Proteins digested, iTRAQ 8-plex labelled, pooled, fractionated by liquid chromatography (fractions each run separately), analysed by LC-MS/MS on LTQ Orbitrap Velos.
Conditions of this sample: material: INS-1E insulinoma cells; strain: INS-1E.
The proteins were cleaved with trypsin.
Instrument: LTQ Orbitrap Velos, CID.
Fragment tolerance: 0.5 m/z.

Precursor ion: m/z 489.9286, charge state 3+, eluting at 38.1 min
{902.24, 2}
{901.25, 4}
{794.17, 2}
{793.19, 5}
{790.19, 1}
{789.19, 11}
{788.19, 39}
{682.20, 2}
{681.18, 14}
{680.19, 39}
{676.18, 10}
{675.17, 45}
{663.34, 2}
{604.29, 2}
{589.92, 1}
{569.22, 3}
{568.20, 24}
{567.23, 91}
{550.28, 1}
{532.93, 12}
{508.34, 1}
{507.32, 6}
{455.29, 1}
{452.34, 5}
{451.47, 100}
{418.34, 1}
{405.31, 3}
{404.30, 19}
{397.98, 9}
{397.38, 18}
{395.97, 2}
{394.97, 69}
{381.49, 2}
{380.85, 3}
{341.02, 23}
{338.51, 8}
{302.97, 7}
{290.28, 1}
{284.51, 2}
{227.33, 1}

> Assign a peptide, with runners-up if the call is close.
[iTRAQ8plex]-SDPAILYNDR (0.99)

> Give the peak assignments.
341.02  y5++
394.97  b5++
397.38  y6++
404.30  y3
405.31  y3 isotope
451.47  b6++
507.32  b2
508.34  b2 isotope
532.93  b7++
567.23  y4
568.20  y4 isotope
675.17  b4
676.18  b4 isotope
680.19  y5
681.18  y5 isotope
788.19  b5
789.19  b5 isotope
793.19  y6
794.17  y6 isotope
901.25  b6
902.24  b6 isotope